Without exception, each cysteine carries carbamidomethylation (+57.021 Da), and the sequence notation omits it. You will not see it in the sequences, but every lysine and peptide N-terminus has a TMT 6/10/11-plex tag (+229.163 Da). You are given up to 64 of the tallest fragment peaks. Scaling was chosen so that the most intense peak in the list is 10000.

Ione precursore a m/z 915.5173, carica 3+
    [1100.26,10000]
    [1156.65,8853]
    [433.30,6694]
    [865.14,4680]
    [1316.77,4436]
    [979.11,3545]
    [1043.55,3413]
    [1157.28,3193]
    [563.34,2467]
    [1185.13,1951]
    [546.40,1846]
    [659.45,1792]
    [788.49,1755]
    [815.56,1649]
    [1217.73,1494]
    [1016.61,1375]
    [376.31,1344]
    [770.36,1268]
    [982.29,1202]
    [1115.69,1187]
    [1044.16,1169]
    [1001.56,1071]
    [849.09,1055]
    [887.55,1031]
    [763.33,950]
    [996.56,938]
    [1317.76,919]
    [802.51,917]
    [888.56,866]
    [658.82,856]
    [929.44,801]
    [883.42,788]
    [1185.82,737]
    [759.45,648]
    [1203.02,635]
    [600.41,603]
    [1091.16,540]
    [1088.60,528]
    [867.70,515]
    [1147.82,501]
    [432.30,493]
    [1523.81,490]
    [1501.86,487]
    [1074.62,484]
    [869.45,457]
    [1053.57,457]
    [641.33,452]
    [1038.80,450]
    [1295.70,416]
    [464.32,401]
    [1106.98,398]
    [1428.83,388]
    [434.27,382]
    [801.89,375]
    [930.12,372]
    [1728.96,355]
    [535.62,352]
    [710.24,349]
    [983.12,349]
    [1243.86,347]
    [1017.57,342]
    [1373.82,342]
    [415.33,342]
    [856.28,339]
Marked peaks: 1100.26 = b18++; 1156.65 = b19++; 433.30 = y2; 865.14 = b14++; 1316.77 = b10; 979.11 = b16++; 1043.55 = b17++ or y17++; 563.34 = b3; 1185.13 = b20++; 546.40 = y3; 659.45 = y4; 788.49 = y5; 815.56 = b13++; 1217.73 = b9; 1016.61 = y7; 376.31 = y1; 1115.69 = y8; 1001.56 = b7; 887.55 = y6; 1317.76 = b10 M+1; 658.82 = b10++; 929.44 = b15++ or y15++; 759.45 = b5; 1091.16 = b18-H2O++; 1088.60 = b8; 1147.82 = b19-H2O++; 1501.86 = b12; 464.32 = b2; 1428.83 = y11; 434.27 = y2 M+1; 1728.96 = b14; 1243.86 = y9; 1017.57 = y7 M+1; 1373.82 = b11; 415.33 = y2-H2O
Best match: AYVPVELSEVGQQVEVELLGK
Match confidence: 99%
PTMs: only the fixed ones
Elemental formula: C119[13C]8H208N26[15N]2O38
Calculated monoisotopic mass: 2743.5413 Da
Precursor error: -4.1 ppm
Backbone bonds with an ion: 17 of 20
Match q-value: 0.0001
Protein match: Dimethylglycine dehydrogenase, mitochondrial (Dmgdh, Q63342)
Location: 809-829
Organism: Rattus norvegicus
Termini: one end was not made by the enzyme

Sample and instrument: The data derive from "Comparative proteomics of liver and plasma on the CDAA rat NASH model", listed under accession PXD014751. Taxonomy: Rattus norvegicus. Proteins were cut into peptides with trypsin. Peptides were fragmented with CID and the spectra were recorded on Orbitrap Fusion Lumos. Expect fragment mass errors of up to 0.5 m/z.